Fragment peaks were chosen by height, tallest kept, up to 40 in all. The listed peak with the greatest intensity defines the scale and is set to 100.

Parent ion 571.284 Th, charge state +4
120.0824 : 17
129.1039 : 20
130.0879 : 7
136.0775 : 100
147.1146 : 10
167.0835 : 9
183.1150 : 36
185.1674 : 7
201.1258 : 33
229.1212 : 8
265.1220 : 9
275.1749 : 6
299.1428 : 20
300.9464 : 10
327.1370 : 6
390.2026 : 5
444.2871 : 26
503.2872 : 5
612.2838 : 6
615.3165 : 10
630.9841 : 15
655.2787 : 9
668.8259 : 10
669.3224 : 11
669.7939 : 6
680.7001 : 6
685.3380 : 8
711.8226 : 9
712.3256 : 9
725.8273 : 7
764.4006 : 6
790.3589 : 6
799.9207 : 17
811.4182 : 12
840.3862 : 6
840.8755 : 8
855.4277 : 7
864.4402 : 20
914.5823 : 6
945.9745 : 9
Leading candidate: EVYYEANAITYLQELPSIK + a calcium ion in place of two protons (+37.947 Da) (site open)
Estimated confidence: uncertain, 40%
Alternatives: something else (uncertain, 60%)
Precursor neutral mass: 2281.107 Da
Assigned peaks: 147.1146 (y1); 444.2871 (y4); 615.3165 (y10(2+)); 764.4006 (y13(2+)); 799.9207 (y14(2+)); 864.4402 (y15(2+)); 945.9745 (y16(2+)); 229.1212 (b2); 129.1039 (y1-H2O); 130.0879 (y1-NH3); 201.1258 (a2); 265.1220 (int(TY)); 299.1428 (int(YY-CO)); 327.1370 (int(YY)); 136.0775 (imm Y)

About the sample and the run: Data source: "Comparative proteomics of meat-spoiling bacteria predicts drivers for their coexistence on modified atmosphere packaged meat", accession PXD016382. Recorded for this sample: material: bacterial cells; medium: meat simulation medium; time: exponential growth phase. Protease used: trypsin. The measurements used Q Exactive HF-X as the mass spectrometer and HCD for fragmentation.